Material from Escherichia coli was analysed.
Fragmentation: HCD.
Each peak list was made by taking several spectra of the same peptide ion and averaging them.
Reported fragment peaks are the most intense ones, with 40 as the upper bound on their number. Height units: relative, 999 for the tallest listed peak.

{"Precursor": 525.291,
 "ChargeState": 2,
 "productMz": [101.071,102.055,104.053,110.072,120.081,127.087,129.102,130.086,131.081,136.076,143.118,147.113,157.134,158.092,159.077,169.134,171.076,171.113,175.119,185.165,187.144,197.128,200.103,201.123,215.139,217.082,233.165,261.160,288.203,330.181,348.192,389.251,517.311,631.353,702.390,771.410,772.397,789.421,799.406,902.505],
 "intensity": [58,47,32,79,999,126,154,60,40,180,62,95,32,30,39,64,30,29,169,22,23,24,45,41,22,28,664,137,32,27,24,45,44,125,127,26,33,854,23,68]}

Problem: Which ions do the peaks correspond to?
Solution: y1 at 175.119 | y2 at 288.203 | y3 at 389.251 | y4 at 517.311 | y5 at 631.353 | y6 at 702.390 | y7 at 789.421 | y8 at 902.505 | b2 at 261.160 | b3 at 348.192 | y1-NH3 at 158.092 | y7-H2O at 771.410 | y7-NH3 at 772.397 | b3-H2O at 330.181 | a2 at 233.165 | int(SA-CO) at 131.081 | int(SA) at 159.077 | int(TL-CO) at 187.144 | int(TL-H2O) at 197.128 | int(LS) at 201.123 | int(TL) at 215.139 | immonium Q at 101.071 | immonium F at 120.081

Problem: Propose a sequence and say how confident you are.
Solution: FLSANQTLR [firm]

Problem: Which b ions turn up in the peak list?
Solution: b2 and b3.

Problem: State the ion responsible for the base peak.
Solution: m/z 120.081, ion immonium F, the immonium ion of phenylalanine.

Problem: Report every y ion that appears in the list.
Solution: y1, y2, y3, y4, y5, y6, y7 and y8.

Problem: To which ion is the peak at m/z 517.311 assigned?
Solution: Ion: y4. m/z: 517.311. Corresponds to the last 4 residues (QTLR), charge 1+.